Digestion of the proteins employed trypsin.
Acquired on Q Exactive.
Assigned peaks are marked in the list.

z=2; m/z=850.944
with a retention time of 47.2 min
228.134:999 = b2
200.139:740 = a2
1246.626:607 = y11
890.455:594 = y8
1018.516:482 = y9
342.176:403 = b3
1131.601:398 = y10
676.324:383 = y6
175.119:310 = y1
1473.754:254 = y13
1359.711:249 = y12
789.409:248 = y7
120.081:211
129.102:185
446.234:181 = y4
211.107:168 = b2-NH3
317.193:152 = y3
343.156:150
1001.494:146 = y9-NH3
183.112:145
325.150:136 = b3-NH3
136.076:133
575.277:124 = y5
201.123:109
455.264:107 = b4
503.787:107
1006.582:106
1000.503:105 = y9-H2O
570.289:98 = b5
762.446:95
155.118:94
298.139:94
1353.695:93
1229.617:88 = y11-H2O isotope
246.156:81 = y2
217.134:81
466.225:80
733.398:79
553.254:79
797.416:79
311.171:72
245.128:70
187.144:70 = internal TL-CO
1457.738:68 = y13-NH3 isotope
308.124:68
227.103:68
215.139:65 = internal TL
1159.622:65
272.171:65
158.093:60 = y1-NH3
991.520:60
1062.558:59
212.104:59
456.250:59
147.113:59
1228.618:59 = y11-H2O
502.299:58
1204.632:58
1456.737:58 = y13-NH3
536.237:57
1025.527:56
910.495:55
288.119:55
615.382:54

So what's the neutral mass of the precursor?
Taking the proton mass 1.00728 off the m/z and then multiplying by 2 gives 1699.873 Da.

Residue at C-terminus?
That is arginine (R).

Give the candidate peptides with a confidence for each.
NLNLDLQTLTEEAAR, probability 99%

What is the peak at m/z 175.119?
The annotation at m/z 175.119 is y1, which stands for the last residue (R), charge 1+.

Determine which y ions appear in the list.
y1, y2, y3, y4, y5, y6, y7, y8, y9, y10, y11, y12 and y13.